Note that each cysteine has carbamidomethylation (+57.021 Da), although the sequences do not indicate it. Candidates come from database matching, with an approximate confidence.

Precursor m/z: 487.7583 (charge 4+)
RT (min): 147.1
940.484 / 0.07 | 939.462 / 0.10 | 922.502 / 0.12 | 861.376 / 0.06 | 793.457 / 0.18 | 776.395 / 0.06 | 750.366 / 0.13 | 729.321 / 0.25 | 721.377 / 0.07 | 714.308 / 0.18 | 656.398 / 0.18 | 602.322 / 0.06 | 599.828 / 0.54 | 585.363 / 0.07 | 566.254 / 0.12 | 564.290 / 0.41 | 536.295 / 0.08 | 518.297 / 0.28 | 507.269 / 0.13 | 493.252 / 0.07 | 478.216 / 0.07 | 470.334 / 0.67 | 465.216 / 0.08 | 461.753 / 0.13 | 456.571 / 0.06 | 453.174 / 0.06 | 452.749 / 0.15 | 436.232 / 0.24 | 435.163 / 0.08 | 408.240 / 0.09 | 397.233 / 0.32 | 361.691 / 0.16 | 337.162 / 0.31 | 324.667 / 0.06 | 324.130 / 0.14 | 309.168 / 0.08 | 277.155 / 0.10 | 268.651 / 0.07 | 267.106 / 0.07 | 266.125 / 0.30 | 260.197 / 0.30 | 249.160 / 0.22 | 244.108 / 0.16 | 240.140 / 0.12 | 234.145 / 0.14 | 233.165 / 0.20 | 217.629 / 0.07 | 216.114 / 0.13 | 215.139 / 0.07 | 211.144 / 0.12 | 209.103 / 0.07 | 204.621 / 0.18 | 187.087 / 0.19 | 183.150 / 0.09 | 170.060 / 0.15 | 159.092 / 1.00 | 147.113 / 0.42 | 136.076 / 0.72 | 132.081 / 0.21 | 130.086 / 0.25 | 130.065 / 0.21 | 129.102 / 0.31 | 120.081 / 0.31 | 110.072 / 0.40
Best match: AGHAVAGWYLEHADPLLK [0.99]
Share of listed intensity explained: 71%; Protein match: Mitochondrial inner membrane m-AAA protease component AFG3L2 (AFG3L2, Q9Y4W6)
Labelled peaks:
y1+: 147.113
y2+: 260.197
y4+: 470.334
y5+: 585.363
y6+: 656.398
y7+: 793.457
y7++: 397.233
y8+: 922.502
y8++: 461.753
y9++: 518.297
y10++: 599.828
y12++: 721.377
b3+: 266.125
b4+: 337.162
b5+: 436.232
b6+: 507.269
b7+: 564.290
b8+: 750.366
y1-H2O+: 129.102
y1-NH3+: 130.086
y8-H2O++: 452.749
a4+: 309.168
a7+: 536.295
int(PL-CO): 183.150
int(HA): 209.103
int(PL): 211.144
int(GW-CO): 216.114
int(GW): 244.108
int(YL-CO): 249.160
int(YL): 277.155
int(HAD): 324.130
int(EHAD): 453.174
immonium H: 110.072
immonium Y: 136.076
immonium W: 159.092

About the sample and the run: Material from Homo sapiens was analysed. Conditions of this sample: method: Q Exactive, LC-MS/MS. The peptide ions were fragmented by HCD.